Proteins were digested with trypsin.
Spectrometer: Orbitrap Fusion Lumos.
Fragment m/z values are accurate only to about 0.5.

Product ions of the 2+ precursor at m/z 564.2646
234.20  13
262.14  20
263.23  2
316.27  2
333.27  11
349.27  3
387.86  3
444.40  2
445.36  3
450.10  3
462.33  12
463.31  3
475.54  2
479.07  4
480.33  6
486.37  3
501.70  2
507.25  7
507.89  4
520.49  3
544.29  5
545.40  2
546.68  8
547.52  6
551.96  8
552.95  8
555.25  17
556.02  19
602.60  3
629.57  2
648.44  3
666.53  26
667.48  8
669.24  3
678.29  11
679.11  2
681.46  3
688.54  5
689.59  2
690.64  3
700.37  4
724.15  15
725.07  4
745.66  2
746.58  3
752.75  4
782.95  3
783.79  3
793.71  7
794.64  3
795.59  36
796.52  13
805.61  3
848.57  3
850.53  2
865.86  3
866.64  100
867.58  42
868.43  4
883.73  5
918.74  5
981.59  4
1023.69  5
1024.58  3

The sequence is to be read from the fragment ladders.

Precursor m/z 564.2646 at 2+ works out to 1126.515 Da neutral mass.

y ladder from the C-terminus, baseline water + proton = 19.018:
y? 349.27: +330.25 = an unassigned stretch
y? 480.33: +131.06 = M
y? 666.53: +186.20 = a gap (could be W, or A + D, or E + G, or S + V, in either order)
y? 795.59: +129.06 = E
y? 866.64: +71.05 = A
The whole peptide (MH+) lies 260.88 above the last y ion, matching a gap (could be F + N, or M(+15.99) + N, in either order)

The b-ion series, read from the N-terminus, with a start of 1.007 (one proton):
b2 262.14: +261.13 = a gap (could be F + N, or M(+15.99) + N, in either order)
b3 333.27: +71.13 = A
b4 462.33: +129.06 = E
b? 850.53: +388.20 = an unassigned stretch
b? 981.59: +131.06 = M
Spacing between the final b ion and MH+ minus water: 127.92 = K/Q

The complement of y 349.27 lies 71.27 from b 850.53: A

From these steps alone: (261.13 Da)AE(186.20 Da)MAM(K/Q).

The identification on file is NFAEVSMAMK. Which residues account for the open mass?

The gap of 261.13 is NF, calculated 261.111.
The gap of 186.20 is VS, calculated 186.100.
The whole peptide comes to 1126.515 Da, against 1126.515 measured.

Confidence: secure, 99%
Fragment ions: 866.64 y8, 867.58 y8 13C, 795.59 y7, 666.53 y6, 262.14 b2, 555.25 parent-H2O++, 234.20 a2, 796.52 y7 13C, 462.33 b4, 333.27 b3, 667.48 y6 13C, 480.33 y4, 544.29 b5-NH3, 981.59 b9, 349.27 y3, 848.57 y8-H2O, 445.36 b4-NH3, 444.40 b4-H2O, 316.27 b3-NH3, 545.40 b5-NH3 13C, 850.53 b8